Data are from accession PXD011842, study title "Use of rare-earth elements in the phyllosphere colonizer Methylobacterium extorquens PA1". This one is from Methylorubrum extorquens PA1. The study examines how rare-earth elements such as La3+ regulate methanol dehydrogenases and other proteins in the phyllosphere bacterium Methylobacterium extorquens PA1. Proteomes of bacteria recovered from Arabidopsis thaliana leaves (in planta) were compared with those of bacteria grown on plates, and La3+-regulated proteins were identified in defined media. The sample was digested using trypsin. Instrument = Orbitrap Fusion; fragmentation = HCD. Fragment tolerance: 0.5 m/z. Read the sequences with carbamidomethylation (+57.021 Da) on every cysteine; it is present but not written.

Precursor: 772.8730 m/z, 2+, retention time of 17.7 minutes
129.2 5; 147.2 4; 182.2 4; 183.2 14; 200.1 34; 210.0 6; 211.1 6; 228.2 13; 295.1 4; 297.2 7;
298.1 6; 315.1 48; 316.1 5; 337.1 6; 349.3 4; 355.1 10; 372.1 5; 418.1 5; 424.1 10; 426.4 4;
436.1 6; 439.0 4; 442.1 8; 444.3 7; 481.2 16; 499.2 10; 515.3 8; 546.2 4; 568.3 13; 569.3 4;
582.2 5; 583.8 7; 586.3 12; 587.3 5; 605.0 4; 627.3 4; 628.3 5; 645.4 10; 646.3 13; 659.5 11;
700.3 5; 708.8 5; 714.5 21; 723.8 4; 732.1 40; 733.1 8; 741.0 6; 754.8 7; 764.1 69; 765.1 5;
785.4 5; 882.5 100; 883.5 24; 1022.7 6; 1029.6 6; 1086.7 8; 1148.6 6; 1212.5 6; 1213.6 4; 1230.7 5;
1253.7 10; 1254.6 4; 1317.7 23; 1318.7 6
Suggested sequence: QVSGSGM[Oxidation]PAGAAAEPAK
Confidence: near certain, 99%
Formula: C63H105N19O24S
Theoretical neutral mass: 1543.7301 Da
Precursor error: +0.9 ppm
Explained intensity: 65%
Bonds covered: 11 of 16
Order not fixed by the main ion series: Q1-V2, S3-G4, G10-A11, E14-A16
Assigned peaks:
| m/z | ion |
|---|---|
| 129.2 | y1-18 |
| 147.2 | y1 |
| 200.1 | a2 |
| 228.2 | b2 |
| 315.1 | b3 or y3 |
| 355.1 | b4-17 |
| 372.1 | b4 |
| 426.4 | y4-18 |
| 442.1 | b5-17 |
| 444.3 | y4 |
| 499.2 | b6-17 |
| 515.3 | y5 |
| 568.3 | y6-18 |
| 586.3 | y6 |
| 587.3 | y6 iso1 |
| 645.4 | b7-18 |
| 646.3 | b7-17 |
| 659.5 | y15^2 |
| 714.5 | y8 |
| 764.1 | precursor-18^2 |
| 785.4 | y9 |
| 882.5 | y10 |
| 883.5 | y10 iso1 |
| 1029.6 | y11 |
| 1086.7 | y12 |
| 1317.7 | y15 |
| 1318.7 | y15 iso1 |